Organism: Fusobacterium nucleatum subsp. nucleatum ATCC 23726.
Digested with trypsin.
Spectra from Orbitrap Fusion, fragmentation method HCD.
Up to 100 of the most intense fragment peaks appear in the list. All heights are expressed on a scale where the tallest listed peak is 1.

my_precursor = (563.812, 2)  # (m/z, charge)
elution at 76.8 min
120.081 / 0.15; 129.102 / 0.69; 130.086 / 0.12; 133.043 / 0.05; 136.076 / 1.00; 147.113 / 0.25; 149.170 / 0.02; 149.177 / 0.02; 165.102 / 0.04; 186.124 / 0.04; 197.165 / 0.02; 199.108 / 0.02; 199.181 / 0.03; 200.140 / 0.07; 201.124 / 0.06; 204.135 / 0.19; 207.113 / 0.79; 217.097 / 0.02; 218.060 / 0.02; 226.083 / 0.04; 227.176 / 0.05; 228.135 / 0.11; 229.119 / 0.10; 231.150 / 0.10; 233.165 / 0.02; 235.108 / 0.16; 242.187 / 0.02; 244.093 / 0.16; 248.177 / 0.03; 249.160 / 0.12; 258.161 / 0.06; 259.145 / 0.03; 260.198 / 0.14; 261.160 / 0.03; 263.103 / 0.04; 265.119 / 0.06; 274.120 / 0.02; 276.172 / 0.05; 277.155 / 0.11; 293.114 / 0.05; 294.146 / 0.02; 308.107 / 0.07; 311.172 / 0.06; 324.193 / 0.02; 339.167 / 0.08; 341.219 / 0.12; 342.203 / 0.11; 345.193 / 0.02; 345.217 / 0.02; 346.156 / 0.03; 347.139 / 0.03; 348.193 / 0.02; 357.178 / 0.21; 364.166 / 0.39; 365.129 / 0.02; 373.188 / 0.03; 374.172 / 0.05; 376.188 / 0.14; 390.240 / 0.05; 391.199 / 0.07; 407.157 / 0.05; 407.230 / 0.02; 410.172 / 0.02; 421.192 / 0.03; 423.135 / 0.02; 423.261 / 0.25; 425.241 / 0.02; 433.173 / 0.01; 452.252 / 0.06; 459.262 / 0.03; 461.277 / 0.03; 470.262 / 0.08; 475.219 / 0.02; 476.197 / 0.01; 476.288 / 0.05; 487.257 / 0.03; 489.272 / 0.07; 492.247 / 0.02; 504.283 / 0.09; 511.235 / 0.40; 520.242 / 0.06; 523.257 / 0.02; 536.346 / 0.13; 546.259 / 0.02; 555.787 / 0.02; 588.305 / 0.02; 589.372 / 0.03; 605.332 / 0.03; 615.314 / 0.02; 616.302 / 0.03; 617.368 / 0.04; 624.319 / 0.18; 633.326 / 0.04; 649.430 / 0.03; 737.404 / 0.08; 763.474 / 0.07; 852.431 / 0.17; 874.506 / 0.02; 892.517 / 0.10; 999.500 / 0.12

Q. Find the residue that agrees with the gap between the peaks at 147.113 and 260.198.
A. The spacing of 113.085 matches leucine or isoleucine (L/I), whose residue mass is 113.084.

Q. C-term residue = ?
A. Lysine, K.

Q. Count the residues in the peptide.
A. It contains 9 residues.

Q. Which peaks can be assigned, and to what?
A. [(147.113, "y1"), (260.198, "y2"), (423.261, "y3"), (536.346, "y4"), (649.430, "y5"), (763.474, "y6"), (892.517, "y7"), (235.108, "b2"), (129.102, "y1-H2O"), (130.086, "y1-NH3"), (242.187, "y2-H2O"), (874.506, "y7-H2O"), (217.097, "b2-H2O"), (207.113, "a2"), (339.167, "internal-ENI-H2O"), (341.219, "internal-NII"), (357.178, "internal-ENI"), (390.240, "internal-IIY"), (407.157, "internal-YEN"), (470.262, "internal-ENII"), (520.242, "internal-YENI"), (136.076, "imm Y")]

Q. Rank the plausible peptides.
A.
1) AYENIIYIK: 0.99
Likely co-fragmented peptide: KFDIIFC(cam)GK, 2+, precursor 564.30. Ions: y2 204.135, b2 276.172, y3 364.166, b3 391.199, b4 504.283, y4 511.235, b5 617.368, y5 624.319, y6 737.404, y7 852.431, y8 999.500